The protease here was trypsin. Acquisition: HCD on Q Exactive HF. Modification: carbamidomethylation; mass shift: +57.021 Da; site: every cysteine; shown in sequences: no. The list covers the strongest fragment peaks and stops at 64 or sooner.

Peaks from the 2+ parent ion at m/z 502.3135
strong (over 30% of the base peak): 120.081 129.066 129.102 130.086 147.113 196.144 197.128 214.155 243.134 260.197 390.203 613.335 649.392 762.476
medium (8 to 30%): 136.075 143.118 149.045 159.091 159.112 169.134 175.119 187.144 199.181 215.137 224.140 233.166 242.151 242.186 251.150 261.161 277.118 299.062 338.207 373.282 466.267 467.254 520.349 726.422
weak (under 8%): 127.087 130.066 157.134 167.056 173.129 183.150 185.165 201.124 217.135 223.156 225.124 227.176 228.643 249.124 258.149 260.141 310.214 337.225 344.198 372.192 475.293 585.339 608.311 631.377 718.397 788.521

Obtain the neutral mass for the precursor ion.
M = (m/z − 1.00728) × 2 = 1002.612 Da.

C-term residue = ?
Lysine (K).

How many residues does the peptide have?
Number of residues: 8.

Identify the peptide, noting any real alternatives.
QIIEFILK, secure

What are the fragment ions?
147.113 y1; 260.197 y2; 373.282 y3; 520.349 y4; 649.392 y5; 762.476 y6; 242.151 b2; 129.102 y1-18; 130.086 y1-17; 242.186 y2-18; 631.377 y5-18; 224.140 b2-18; 225.124 b2-17; 337.225 b3-18; 338.207 b3-17; 466.267 b4-18; 467.254 b4-17; 613.335 b5-18; 726.422 b6-18; 214.155 a2; 199.181 internal-II-28; 215.137 internal-IE-28; 227.176 internal-II; 233.166 internal-FI-28; 243.134 internal-IE; 249.124 internal-EF-28; 261.161 internal-FI; 277.118 internal-EF; 372.192 internal-IEF-18; 390.203 internal-IEF; 120.081 immonium F

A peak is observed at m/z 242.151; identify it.
That's b2 at m/z 242.151, in other words the first 2 residues (QI), charge 1+.

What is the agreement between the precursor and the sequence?
The expected m/z is 502.3130, making the error +1.1 ppm.